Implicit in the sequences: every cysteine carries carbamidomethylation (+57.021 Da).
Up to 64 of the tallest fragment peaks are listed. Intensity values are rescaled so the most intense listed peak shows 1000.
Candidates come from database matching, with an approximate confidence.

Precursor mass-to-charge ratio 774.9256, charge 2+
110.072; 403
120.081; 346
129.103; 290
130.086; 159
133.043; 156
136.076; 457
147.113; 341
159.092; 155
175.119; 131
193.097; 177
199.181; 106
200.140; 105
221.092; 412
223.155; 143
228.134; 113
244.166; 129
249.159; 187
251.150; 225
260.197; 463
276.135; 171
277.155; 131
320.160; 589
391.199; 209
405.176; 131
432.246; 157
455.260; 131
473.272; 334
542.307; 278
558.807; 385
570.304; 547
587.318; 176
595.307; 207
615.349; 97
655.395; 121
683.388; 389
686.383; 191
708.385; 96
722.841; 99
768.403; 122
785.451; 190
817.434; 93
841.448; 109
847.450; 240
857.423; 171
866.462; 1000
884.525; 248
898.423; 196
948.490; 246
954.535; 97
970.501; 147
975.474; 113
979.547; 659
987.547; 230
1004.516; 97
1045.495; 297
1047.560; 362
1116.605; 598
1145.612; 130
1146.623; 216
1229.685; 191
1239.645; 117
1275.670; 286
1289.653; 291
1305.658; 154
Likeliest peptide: GYVLHIGTIYGDLK
Certainty: 99%
Share of listed intensity explained: 58%
Protein: Alanine--tRNA ligase, cytoplasmic (AARS1, P49588)
Residues: 571-584
Species: Homo sapiens
Precursor neutral mass: 1547.837 Da
Matched peaks: 866.462 y8+ | 979.547 y9+ | 1116.605 y10+ | 320.160 b3+ | 570.304 b5+ | 260.197 y2+ | 136.076 Y immonium | 221.092 b2+ | 110.072 H immonium | 683.388 b6+ | 558.807 y10++ | 147.113 y1+ | 1289.653 b12+ | 129.103 y1-H2O+ | 542.307 a5+ | 251.150 int(LH) | 595.307 y5+ | 1229.685 y11+ | 249.159 int(IY-CO) | 193.097 a2+ | 130.086 y1-NH3+ | 432.246 y4+ | 223.155 int(LH-CO) | 277.155 int(IY) | 655.395 a6+ | 615.349 y11++ | 954.535 b9+
Apparently also in the isolation window: FQEVVTPNIFNSR [z=2] - 175.119 y1+ | 276.135 b2+ | 405.176 b3+ | 948.490 y8+ | 1047.560 y9+ | 1146.623 y10+ | 1275.670 y11+

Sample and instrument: The sample was obtained from Homo sapiens. MS/MS fragmentation: HCD.